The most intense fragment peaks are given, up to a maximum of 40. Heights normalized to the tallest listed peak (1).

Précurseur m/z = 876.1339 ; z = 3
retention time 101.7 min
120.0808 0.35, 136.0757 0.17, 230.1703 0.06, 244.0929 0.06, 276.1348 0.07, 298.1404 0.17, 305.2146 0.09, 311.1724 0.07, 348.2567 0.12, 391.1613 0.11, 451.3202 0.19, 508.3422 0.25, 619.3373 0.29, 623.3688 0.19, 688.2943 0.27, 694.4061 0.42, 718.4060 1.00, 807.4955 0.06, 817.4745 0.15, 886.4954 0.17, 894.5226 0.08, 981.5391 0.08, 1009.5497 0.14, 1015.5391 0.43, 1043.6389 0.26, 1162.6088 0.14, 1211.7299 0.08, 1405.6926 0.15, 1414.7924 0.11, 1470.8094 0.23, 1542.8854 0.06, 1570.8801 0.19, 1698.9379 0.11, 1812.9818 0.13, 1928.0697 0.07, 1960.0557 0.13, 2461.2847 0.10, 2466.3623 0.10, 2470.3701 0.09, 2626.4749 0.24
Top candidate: [TMTpro]-QADVPAEFQDLVDSIADGK[TMTpro], almost certain, 99%
Modifications: a TMTpro tag on the N-terminus and a TMTpro tag on K19
Monoisotopic mass: 2625.3783 Da
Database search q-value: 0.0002
Source protein: Vacuolar protein sorting-associated protein 54 (Vps54, Q9JMK8)
Location: 682-700
Organism: Rattus norvegicus
Measured neutral mass: 2625.380 Da
Order not fixed by the main ion series: Q1-D3, P5-A6, Q9-D10, L11-V12
Ion assignments: 451.3202 = y1, 508.3422 = y2, 623.3688 = y3, 694.4061 = y4, 807.4955 = y5, 894.5226 = y6, 1009.5497 = y7, 619.3373 = b3, 718.4060 = b4, 886.4954 = b6, 1015.5391 = b7, 1162.6088 = b8, 1405.6926 = b10, 244.0929 = int QD, 276.1348 = int FQ, 298.1404 = int PAE, 391.1613 = int FQD, 688.2943 = int PAEFQD, 120.0808 = imm F, 305.2146 = intact tag

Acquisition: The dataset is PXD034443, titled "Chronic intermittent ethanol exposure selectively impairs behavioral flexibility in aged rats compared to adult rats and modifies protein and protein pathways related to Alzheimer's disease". Sampled organism(s): Rattus norvegicus. Experimental condition: material: hippocampus; time: aged (70 weeks old at start); tmt mix: ethanol gavage and water gavage rats; fraction: 20. Digestion: trypsin. The mass spectrometer was Q Exactive HF.